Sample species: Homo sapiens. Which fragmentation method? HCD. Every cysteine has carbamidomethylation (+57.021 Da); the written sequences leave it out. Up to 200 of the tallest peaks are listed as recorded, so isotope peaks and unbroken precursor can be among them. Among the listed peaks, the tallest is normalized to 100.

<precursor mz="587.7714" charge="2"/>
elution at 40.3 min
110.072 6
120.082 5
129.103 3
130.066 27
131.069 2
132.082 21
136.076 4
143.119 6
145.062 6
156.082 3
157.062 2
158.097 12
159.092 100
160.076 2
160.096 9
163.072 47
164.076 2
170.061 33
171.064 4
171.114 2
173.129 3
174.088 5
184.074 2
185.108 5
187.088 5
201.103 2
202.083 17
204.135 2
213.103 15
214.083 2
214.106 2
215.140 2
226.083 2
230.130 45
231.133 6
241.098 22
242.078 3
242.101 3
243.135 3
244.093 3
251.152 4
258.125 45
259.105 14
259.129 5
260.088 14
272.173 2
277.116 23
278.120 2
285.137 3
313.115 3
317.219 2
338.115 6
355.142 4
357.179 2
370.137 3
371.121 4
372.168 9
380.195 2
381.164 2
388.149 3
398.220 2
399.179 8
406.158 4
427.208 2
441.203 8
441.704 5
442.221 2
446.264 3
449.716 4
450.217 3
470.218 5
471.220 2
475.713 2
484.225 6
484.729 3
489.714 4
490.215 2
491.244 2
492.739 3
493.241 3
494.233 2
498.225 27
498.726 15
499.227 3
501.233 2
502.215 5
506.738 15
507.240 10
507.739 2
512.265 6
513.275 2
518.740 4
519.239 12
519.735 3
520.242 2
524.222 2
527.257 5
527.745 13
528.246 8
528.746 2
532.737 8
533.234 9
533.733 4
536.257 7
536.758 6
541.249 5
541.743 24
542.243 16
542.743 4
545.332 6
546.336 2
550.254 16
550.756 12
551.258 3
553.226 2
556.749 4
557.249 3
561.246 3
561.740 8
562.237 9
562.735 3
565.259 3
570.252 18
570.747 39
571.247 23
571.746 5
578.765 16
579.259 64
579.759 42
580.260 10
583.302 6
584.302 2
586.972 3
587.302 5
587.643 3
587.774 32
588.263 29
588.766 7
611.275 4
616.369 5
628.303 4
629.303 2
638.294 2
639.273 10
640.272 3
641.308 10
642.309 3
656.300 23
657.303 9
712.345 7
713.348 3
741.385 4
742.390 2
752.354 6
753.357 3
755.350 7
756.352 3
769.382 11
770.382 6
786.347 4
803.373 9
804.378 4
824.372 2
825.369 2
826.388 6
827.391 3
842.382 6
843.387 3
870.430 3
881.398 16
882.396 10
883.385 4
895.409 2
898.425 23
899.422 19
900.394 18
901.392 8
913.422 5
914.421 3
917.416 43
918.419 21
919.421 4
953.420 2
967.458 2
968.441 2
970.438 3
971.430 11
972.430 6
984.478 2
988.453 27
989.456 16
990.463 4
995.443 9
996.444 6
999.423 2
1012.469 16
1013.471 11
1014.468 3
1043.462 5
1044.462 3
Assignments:
163.072: y2 +SG
277.116: y3 +N
406.158: y4 +E
803.373: y7 +FHL
917.416: y8 +N
988.453: y9 +A
258.125: b2 +WA
372.168: b3 +N
519.239: b4 +F
656.300: b5 +H
769.382: b6 +L
898.425: b7 +E
449.716: b7 2+
1012.469: b8 +N
506.738: b8 2+
550.254: b9 2+ +S
145.062: y2-H2O
259.105: y3-H2O
260.088: y3-NH3
388.149: y4-H2O
786.347: y7-NH3
900.394: y8-NH3
970.438: y9-H2O
971.430: y9-NH3
355.142: b3-NH3
502.215: b4-NH3
639.273: b5-NH3
752.354: b6-NH3
881.398: b7-NH3
441.203: b7-NH3 2+
995.443: b8-NH3
498.225: b8-NH3 2+
541.249: b9-H2O 2+
541.743: b9-NH3 2+
230.130: a2
491.244: a4
628.303: a5
741.385: a6
870.430: a7
984.478: a8
578.765: parent-H2O 2+
579.259: parent-NH3 2+
587.774: parent 2+
174.088: NS-CO internal
184.074: NS-H2O internal
202.083: NS internal
215.140: LE-CO internal
226.083: EN-H2O internal
243.135: LE internal
244.093: EN internal
251.152: HL internal
285.137: FH internal
357.179: LEN internal
380.195: HLE internal
398.220: FHL internal
399.179: NFH internal
470.218: ANFH internal
512.265: NFHL internal
110.072: immonium H
120.082: immonium F
159.092: immonium W
160.096: immonium W 13C
164.076: y2 13C
231.133: a2 13C
259.129: b2 13C
278.120: y3 13C
441.704: b7-NH3 2+ 13C
450.217: b7 2+ 13C
471.220: ANFH internal 13C
498.726: b8-NH3 2+ 13C
499.227: b8-NH3 2+ 13C2
507.240: b8 2+ 13C
507.739: b8 2+ 13C2
520.242: b4 13C
542.243: b9-NH3 2+ 13C
542.743: b9-NH3 2+ 13C2
550.756: b9 2+ 13C
551.258: b9 2+ 13C2
579.759: parent-NH3 2+ 13C
580.260: parent-NH3 2+ 13C2
629.303: a5 13C
640.272: b5-NH3 13C
657.303: b5 13C
742.390: a6 13C
753.357: b6-NH3 13C
770.382: b6 13C
804.378: y7 13C
882.396: b7-NH3 13C
899.422: b7 13C
901.392: y8-NH3 13C
918.419: y8 13C
919.421: y8 13C2
972.430: y9-NH3 13C
989.456: y9 13C
990.463: y9 13C2
996.444: b8-NH3 13C
1013.471: b8 13C
1014.468: b8 13C2
First choice: WANFHLENSG
Est. probability: 99%
Could also be: nothing close
Calculated monoisotopic mass: 1173.5203 Da
Precursor error: +6.7 ppm
Explained intensity: 66%
Backbone bonds with an ion: 9 of 9
Protein match: Plastin-3 (PLS3, P13797)
Protein positions: 276-285
Taxon: Homo sapiens
Measured neutral mass: 1173.528 Da
Order not fixed by the main ion series: none